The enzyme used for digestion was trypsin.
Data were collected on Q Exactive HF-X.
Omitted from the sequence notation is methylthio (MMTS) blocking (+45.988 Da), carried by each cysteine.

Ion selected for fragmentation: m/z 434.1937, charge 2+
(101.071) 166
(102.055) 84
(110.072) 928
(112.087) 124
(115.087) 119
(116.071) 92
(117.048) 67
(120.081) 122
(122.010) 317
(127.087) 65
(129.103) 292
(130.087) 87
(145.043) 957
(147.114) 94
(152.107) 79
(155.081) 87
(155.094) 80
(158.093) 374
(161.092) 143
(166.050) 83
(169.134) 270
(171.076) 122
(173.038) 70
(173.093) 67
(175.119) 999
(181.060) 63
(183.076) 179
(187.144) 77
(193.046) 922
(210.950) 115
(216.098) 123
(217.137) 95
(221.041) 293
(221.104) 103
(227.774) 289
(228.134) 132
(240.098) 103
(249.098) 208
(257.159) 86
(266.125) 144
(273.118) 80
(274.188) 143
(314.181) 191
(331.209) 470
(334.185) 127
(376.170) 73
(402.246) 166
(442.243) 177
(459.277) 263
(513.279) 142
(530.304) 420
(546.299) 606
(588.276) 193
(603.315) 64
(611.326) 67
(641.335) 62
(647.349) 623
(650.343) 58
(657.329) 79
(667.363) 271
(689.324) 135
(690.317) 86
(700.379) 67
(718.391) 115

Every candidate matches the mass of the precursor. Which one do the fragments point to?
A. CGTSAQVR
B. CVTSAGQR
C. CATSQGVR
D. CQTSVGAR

The answer is C, CATSQGVR. Matched b and y ions stand at 4 for A, 2 for B, 7 for C and 3 for D.

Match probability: 99%
Annotated peaks: 101.071 [Imm-Q], 112.087 [Imm-R-NH3], 122.010 [a1], 158.093 [y1-NH3], 175.119 [y1], 193.046 [a2], 221.041 [b2], 257.159 [y2-NH3], 273.118 [int. SQG], 274.188 [y2], 314.181 [y3-NH3], 331.209 [y3], 442.243 [y4-NH3], 546.299 [y5], 647.349 [y6], 700.379 [y7-H2O], 718.391 [y7]